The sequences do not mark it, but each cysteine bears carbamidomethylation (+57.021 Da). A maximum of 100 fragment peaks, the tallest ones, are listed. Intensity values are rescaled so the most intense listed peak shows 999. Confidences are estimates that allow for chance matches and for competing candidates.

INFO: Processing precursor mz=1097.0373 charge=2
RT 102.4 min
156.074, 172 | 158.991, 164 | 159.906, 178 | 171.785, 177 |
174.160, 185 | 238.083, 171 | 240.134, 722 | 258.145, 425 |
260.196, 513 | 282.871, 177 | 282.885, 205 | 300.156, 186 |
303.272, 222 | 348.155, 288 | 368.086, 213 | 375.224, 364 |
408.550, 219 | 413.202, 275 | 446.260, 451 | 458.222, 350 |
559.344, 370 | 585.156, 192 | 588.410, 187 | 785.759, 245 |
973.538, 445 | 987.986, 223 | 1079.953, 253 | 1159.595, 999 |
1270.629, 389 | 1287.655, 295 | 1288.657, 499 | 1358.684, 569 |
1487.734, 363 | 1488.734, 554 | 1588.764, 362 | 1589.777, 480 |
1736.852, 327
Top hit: ASVAEFTEAQGEAQSQLADLK (0.99)
Calculated mass: 2192.0597 Da
Error: +0.2 ppm
Cleavages seen: 12 of 20
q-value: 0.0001
Source protein: Cytoskeleton-associated protein 4 (ckap4, A0A671VS35)
Protein positions: 202-222
Measured neutral mass: 2192.060 Da
Marked peaks: 240.134 is b3-H2O | 258.145 is b3 | 260.196 is y2 | 300.156 is int VAE | 348.155 is int AEF | 375.224 is y3 | 446.260 is y4 | 458.222 is b5 | 559.344 is y5 | 973.538 is y9 | 1159.595 is y11 | 1270.629 is y12-NH3 | 1287.655 is y12 | 1358.684 is y13 | 1487.734 is y14 | 1488.734 is y14 isotope | 1588.764 is y15 | 1589.777 is y15 isotope

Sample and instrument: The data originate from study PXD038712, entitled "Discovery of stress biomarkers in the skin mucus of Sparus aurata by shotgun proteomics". The specimen is from Sparus aurata. Sample conditions: material: skin mucus; treatment: hypoxia. Protease used: trypsin. MS used: Q Exactive.